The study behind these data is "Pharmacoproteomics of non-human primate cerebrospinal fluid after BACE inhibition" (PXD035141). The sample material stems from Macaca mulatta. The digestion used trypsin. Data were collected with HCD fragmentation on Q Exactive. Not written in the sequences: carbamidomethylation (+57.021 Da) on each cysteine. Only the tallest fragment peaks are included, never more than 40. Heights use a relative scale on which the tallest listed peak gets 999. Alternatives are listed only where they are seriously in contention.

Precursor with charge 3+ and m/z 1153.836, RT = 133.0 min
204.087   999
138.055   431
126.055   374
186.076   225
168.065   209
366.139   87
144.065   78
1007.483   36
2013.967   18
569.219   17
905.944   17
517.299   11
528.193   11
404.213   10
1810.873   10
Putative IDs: unidentified